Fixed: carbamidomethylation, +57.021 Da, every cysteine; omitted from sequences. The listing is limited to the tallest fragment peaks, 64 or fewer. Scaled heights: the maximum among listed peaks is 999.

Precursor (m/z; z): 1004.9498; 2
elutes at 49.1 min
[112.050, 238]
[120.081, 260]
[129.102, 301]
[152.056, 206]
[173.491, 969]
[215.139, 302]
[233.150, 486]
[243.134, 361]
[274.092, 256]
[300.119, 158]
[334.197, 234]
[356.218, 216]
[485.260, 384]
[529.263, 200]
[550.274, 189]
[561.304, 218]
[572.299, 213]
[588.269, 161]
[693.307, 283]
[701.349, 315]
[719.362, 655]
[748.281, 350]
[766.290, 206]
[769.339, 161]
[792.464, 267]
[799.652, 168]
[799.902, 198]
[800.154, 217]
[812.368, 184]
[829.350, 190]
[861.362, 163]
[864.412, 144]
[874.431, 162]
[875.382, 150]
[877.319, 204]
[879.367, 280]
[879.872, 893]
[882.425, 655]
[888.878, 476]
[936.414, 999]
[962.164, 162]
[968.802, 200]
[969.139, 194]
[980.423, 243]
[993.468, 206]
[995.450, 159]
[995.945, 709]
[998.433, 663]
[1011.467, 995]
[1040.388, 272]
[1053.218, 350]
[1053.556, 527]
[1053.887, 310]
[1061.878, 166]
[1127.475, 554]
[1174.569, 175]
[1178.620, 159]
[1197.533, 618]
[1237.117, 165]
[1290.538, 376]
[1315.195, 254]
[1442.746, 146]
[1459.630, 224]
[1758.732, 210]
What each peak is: 233.150 -> y2; 334.197 -> y3; 550.274 -> y5; 812.368 -> y7; 998.433 -> y9; 1127.475 -> y10; 1290.538 -> y11; 243.134 -> b2; 356.218 -> b3; 485.260 -> b4; 572.299 -> b5; 719.362 -> b6; 882.425 -> b7; 1011.467 -> b8; 1197.533 -> b10; 1459.630 -> b12; 980.423 -> y9-H2O; 701.349 -> b6-H2O; 864.412 -> b7-H2O; 1758.732 -> b15-H2O; 215.139 -> a2; 995.945 -> prec-H2O^2+; 120.081 -> immonium F
First choice: IEIESFYEGEDFSETLT
Confidence: almost certain, 99%
Mods: none
Elemental formula: C90H129N17O35
Theoretical neutral mass: 2007.8837 Da
Explained intensity: 44%
Bonds covered: 11 of 16
Protein: Endoplasmic reticulum chaperone BiP (HSPA5, P11021)
Protein positions: 307-323
Species: Homo sapiens
Peptide ends: one end was not made by the enzyme

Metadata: The sample analysed here came from Homo sapiens. Sample conditions: strain: SH-SY5Y; material: conditioned culture medium (secretome); genotype: wild type; medium: serum-free RPMI. Proteins were cut into peptides with trypsin. Fragmentation: HCD; instrument: Orbitrap Fusion.